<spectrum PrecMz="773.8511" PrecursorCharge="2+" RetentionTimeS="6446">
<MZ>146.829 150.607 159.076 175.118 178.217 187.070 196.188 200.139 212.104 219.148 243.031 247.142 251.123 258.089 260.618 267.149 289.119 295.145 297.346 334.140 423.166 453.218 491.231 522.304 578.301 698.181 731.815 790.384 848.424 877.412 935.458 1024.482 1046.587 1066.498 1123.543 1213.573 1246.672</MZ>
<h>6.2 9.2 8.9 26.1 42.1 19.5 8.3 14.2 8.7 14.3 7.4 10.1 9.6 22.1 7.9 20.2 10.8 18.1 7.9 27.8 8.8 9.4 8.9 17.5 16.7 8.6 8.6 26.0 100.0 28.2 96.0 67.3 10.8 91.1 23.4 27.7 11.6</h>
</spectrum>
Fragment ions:
175.118 → y1
522.304 → y4
848.424 → y7
935.458 → y8
1066.498 → y9
1213.573 → y10
187.070 → b2
334.140 → b3
159.076 → a2
212.104 → int PN
219.148 → int FV-CO
247.142 → int FV
267.149 → int FF-CO
295.145 → int FF
Call: GEFFMSPNDFVTR
Chance of being right: 99%
Error: -3.0 ppm | Explained intensity: 57% | Bonds covered: 7 of 12 | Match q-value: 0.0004 | Source protein: Electrogenic aspartate/glutamate antiporter SLC25A13, mitochondrial (SLC25A13, Q9UJS0) | Position in protein: 31-43 | Peptide ends: one end was not made by the enzyme | Residues whose order the peaks leave open: G1-E2, P7-D9, F10-T12

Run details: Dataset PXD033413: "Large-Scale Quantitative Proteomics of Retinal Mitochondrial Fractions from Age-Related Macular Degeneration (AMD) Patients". The sample comes from Homo sapiens. Conditions of this sample: material: retinal pigment epithelium, organelle-enriched fraction; clinical group: early AMD (Minnesota Grading System stage 2). Proteolysis was carried out with trypsin. The mass spectrometer used for acquisition was Orbitrap Fusion Lumos.